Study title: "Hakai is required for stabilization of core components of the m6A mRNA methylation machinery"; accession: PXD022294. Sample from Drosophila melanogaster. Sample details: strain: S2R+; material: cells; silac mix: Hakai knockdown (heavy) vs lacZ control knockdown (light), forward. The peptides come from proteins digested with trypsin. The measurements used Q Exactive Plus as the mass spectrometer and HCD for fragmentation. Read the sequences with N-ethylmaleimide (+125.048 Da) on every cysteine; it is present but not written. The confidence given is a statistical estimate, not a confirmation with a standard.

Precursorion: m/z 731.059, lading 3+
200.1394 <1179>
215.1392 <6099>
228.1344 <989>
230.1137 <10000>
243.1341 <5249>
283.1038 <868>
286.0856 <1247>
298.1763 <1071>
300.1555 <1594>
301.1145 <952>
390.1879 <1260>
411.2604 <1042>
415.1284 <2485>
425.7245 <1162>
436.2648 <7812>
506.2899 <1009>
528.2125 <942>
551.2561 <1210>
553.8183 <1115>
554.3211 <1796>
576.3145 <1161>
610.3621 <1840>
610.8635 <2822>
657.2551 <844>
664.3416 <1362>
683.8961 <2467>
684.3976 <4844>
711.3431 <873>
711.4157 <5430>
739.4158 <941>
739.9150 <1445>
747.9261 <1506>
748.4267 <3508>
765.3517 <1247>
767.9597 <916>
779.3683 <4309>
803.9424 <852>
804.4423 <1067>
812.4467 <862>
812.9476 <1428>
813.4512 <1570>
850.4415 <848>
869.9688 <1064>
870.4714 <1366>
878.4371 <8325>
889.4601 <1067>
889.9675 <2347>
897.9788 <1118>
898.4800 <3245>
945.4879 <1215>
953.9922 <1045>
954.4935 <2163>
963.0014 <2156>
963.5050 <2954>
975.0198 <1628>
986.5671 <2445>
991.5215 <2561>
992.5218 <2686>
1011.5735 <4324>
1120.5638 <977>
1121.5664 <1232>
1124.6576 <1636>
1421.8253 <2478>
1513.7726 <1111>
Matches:
* LEGCELPTVLPEHLVPPSK[Label:13C(6)15N(2)] (90%)
Modified residues: a heavy SILAC label on K19
Elemental formula: C93[13C]6H159N21[15N]2O30S
Calculated monoisotopic mass: 2190.1486 Da
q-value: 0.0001
Precursor neutral mass: 2190.155 Da
Order not fixed by the main ion series: L1-E2, P7-V9, P11-V15, P16-K19
Fragment annotation:
200.1394 <1179> <?>
215.1392 <6099> <a2>
228.1344 <989> <?>
230.1137 <10000> <?>
243.1341 <5249> <b2>
283.1038 <868> <?>
286.0856 <1247> <?>
298.1763 <1071> <PTV internal>
300.1555 <1594> <b3>
301.1145 <952> <?>
390.1879 <1260> <?>
411.2604 <1042> <LPTV internal>
415.1284 <2485> <EGC internal>
425.7245 <1162> <?>
436.2648 <7812> <y4>
506.2899 <1009> <y9++>
528.2125 <942> <b4>
551.2561 <1210> <?>
553.8183 <1115> <?>
554.3211 <1796> <y10-NH3++>
576.3145 <1161> <PEHLV internal>
610.3621 <1840> <?>
610.8635 <2822> <?>
657.2551 <844> <b5>
664.3416 <1362> <?>
683.8961 <2467> <?>
684.3976 <4844> <?>
711.3431 <873> <?>
711.4157 <5430> <y13++>
739.4158 <941> <?>
739.9150 <1445> <?>
747.9261 <1506> <?>
748.4267 <3508> <?>
765.3517 <1247> <?>
767.9597 <916> <y14++>
779.3683 <4309> <?>
803.9424 <852> <?>
804.4423 <1067> <?>
812.4467 <862> <?>
812.9476 <1428> <?>
813.4512 <1570> <?>
850.4415 <848> <?>
869.9688 <1064> <?>
870.4714 <1366> <?>
878.4371 <8325> <?>
889.4601 <1067> <?>
889.9675 <2347> <?>
897.9788 <1118> <?>
898.4800 <3245> <?>
945.4879 <1215> <?>
953.9922 <1045> <?>
954.4935 <2163> <?>
963.0014 <2156> <?>
963.5050 <2954> <?>
975.0198 <1628> <y17++>
986.5671 <2445> <?>
991.5215 <2561> <?>
992.5218 <2686> <?>
1011.5735 <4324> <y9>
1120.5638 <977> <?>
1121.5664 <1232> <?>
1124.6576 <1636> <y10>
1421.8253 <2478> <y13>
1513.7726 <1111> <?>